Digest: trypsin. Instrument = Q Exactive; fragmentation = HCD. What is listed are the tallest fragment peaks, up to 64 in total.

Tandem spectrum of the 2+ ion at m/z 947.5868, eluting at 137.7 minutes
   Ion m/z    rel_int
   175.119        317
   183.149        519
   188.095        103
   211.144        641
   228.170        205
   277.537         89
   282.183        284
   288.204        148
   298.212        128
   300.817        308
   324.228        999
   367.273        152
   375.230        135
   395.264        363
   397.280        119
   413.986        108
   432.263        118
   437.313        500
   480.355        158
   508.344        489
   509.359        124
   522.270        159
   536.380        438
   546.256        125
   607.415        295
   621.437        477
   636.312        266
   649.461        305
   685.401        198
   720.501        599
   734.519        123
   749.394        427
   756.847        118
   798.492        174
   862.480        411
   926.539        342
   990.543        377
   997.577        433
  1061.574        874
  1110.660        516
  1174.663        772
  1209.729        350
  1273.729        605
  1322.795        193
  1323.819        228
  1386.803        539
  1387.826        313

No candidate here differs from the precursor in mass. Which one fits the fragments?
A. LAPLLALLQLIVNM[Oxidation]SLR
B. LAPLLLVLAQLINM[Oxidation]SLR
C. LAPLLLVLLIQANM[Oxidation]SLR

LAPLLLVLAQLINM[Oxidation]SLR (B).

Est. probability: 0.99
Labelled peaks: 175.119 -> y1; 183.149 -> int. PL-CO; 211.144 -> int. PL; 282.183 -> b3; 288.204 -> y2; 324.228 -> int. PLL; 375.230 -> y3; 395.264 -> b4; 397.280 -> int. LVLA; 437.313 -> int. PLLL; 480.355 -> a5; 508.344 -> b5; 522.270 -> y4; 536.380 -> int. PLLLV; 621.437 -> b6; 636.312 -> y5; 649.461 -> int. PLLLVL; 685.401 -> y12-NH3²⁺; 720.501 -> b7; 749.394 -> y6; 798.492 -> y14-NH3²⁺; 862.480 -> y7; 926.539 -> y8-CH4SO; 990.543 -> y8; 997.577 -> y9-CH4SO; 1061.574 -> y9; 1110.660 -> y10-CH4SO; 1174.663 -> y10; 1209.729 -> y11-CH4SO; 1273.729 -> y11; 1386.803 -> y12